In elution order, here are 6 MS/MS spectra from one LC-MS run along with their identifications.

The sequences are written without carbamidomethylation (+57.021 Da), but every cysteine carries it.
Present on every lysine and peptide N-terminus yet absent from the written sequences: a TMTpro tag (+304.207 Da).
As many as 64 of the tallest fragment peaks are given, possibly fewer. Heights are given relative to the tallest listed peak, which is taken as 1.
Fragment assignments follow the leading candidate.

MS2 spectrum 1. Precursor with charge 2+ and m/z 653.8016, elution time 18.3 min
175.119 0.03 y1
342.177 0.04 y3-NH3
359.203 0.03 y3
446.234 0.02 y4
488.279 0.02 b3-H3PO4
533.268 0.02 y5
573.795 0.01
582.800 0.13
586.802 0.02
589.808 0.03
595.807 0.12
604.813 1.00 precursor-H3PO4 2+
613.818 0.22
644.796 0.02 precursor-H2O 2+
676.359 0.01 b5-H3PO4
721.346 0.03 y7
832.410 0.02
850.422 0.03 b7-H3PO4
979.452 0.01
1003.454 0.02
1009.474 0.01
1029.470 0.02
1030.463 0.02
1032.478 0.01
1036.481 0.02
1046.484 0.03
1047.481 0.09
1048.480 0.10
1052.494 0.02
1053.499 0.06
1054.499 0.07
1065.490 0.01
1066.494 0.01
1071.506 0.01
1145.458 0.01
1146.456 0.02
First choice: GGS[+79.9663]TSSSPSR
Probability correct: 98%
Matched intensity: 53% | Cleavages seen: 5 of 9 | From protein: Delta(14)-sterol reductase LBR (LBR, Q14739) | Observed mass: 1305.589 Da | Residues whose order the peaks leave open: G1-S3, T4-S5, P8-S9

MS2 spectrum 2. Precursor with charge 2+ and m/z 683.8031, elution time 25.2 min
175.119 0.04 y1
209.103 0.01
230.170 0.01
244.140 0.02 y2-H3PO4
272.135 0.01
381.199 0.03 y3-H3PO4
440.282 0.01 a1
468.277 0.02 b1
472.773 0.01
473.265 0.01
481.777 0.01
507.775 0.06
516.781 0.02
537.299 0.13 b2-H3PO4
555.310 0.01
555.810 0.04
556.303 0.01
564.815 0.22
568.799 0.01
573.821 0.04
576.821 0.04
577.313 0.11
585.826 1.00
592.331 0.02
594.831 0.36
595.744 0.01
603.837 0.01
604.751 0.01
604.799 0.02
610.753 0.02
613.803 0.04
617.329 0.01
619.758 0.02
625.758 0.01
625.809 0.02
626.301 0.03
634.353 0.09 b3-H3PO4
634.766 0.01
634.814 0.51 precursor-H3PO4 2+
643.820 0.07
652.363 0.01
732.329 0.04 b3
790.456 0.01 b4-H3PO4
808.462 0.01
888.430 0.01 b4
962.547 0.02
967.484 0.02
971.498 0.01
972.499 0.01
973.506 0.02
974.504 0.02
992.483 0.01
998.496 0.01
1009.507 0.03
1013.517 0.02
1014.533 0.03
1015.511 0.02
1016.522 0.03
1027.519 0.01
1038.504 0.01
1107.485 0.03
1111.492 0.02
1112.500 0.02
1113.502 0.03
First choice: YS[+79.9663]PRHS[+79.9663]R
Probability correct: 99%
Matched intensity: 26% | Cleavages seen: 4 of 6 | From protein: Serine/arginine-rich splicing factor 1 (SRSF1, Q07955) | Observed mass: 1365.592 Da | Residues whose order the peaks leave open: S2-P3, H5-S6

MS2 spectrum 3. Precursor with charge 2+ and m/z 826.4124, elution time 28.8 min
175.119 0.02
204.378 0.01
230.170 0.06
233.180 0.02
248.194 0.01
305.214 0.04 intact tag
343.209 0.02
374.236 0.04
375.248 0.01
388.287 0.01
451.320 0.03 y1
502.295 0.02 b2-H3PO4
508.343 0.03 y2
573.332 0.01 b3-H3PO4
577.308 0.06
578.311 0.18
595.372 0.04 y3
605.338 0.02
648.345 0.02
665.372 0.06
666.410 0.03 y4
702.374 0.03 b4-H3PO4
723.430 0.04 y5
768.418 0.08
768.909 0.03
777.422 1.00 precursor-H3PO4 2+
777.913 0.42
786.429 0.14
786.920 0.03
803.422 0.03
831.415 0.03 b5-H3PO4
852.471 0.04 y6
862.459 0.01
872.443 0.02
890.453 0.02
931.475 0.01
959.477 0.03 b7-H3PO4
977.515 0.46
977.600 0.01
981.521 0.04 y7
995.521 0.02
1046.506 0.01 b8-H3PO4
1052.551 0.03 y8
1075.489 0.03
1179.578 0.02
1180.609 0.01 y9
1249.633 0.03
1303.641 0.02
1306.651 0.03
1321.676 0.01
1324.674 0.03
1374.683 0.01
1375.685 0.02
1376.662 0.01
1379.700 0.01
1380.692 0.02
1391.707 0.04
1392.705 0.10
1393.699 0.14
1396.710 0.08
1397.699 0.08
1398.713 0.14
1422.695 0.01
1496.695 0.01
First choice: S[+79.9663]QAEEGASGK
Probability correct: 99%
Matched intensity: 36% | Cleavages seen: 9 of 9 | From protein: Dual specificity calcium/calmodulin-dependent 3',5'-cyclic nucleotide phosphodiesterase 1C (PDE1C, Q14123) | Observed mass: 1650.810 Da | Residues whose order the peaks leave open: none

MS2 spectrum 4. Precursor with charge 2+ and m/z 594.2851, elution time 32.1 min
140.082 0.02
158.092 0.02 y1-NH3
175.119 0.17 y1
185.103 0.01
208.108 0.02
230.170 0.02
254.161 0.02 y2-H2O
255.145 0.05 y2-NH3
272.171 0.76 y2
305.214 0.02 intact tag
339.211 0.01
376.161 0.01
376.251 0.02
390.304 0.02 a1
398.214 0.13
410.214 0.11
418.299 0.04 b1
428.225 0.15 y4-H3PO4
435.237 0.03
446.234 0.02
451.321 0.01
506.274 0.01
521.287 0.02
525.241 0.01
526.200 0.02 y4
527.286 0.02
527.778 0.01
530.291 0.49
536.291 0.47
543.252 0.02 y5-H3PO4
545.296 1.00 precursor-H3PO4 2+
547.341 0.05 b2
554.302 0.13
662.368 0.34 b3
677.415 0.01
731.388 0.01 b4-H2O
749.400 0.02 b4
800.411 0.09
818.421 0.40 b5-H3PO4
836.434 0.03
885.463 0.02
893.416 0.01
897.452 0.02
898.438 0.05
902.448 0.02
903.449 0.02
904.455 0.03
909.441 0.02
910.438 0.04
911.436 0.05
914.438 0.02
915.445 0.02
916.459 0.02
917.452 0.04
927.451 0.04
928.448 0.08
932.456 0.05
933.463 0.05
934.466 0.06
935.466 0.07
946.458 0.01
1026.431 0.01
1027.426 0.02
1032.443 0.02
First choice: LEDSS[+79.9663]PR
Probability correct: 99%
Matched intensity: 55% | Cleavages seen: 6 of 6 | From protein: TBC1 domain family member 9 (TBC1D9, Q6ZT07) | Observed mass: 1186.556 Da | Residues whose order the peaks leave open: none

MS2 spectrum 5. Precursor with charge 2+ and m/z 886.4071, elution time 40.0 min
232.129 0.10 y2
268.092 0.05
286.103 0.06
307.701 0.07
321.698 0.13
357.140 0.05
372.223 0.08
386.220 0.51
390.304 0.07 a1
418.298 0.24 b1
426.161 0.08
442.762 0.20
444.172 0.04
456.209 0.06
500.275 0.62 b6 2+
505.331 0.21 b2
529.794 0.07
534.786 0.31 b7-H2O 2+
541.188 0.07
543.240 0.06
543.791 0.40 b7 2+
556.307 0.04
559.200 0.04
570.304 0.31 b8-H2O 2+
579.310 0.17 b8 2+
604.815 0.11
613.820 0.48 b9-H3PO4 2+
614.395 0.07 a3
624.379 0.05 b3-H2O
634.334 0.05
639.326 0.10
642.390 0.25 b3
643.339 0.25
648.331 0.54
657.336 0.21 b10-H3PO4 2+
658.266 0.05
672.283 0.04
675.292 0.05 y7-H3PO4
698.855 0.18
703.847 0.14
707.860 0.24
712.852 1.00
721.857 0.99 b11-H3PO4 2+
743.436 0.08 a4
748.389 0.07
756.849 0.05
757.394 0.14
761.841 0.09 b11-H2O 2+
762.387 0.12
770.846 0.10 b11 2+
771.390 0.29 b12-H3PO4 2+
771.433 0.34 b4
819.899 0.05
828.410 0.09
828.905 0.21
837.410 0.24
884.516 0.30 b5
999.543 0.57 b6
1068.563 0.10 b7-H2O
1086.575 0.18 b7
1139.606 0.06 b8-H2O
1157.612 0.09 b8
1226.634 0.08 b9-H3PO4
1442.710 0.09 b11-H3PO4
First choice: ISHELDSAS[+79.9663]SEVN
Probability correct: 90%
Next best: ISHELDSASS[+79.9663]EVN 10%
The site of the modification is ambiguous.
Matched intensity: 57% | Cleavages seen: 9 of 12 | From protein: Osteopontin (SPP1, P10451) | Observed mass: 1770.800 Da | Residues whose order the peaks leave open: S9-E11, V12-N13

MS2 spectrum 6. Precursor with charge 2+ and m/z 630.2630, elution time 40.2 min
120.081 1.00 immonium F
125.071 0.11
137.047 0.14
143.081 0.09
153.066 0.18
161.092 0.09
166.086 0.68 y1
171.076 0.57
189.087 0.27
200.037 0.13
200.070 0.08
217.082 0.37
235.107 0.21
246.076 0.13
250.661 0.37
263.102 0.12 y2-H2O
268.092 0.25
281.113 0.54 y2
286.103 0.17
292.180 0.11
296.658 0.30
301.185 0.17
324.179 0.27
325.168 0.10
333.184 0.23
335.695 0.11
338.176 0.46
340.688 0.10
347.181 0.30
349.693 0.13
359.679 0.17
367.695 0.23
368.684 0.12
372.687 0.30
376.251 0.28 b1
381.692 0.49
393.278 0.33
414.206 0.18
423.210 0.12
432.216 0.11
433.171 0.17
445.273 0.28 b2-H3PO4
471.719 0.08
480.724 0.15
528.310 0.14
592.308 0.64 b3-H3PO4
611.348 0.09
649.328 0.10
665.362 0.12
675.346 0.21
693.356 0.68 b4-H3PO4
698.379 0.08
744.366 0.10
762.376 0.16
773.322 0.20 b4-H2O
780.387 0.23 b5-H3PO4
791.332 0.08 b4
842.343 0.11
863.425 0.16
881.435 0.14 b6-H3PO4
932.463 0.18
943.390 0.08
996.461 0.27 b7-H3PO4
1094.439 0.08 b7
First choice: AS[+79.9663]M[+15.9949]TSTDF
Probability correct: 99%
Matched intensity: 36% | Cleavages seen: 4 of 7 | From protein: Palmitoyl thioesterase CPT1C (CPT1C, Q8TCG5) | Observed mass: 1258.511 Da | Residues whose order the peaks leave open: S2-T4, S5-T6

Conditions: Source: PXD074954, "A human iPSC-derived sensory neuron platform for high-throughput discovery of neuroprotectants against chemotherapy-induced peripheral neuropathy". Species: Homo sapiens. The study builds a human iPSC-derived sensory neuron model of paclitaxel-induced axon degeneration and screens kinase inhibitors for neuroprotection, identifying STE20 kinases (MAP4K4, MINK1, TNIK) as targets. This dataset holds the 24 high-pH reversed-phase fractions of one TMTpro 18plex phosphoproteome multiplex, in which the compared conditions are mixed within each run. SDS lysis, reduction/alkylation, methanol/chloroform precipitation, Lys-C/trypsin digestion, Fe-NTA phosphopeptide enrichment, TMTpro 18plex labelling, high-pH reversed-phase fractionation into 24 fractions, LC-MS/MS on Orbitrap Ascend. Conditions of this sample: run type: fraction series; extract: Fe-NTA phosphopeptide enrichment; fraction: 19. The peptides result from digestion with trypsin. Spectra were acquired by HCD fragmentation; the instrument was Orbitrap Ascend.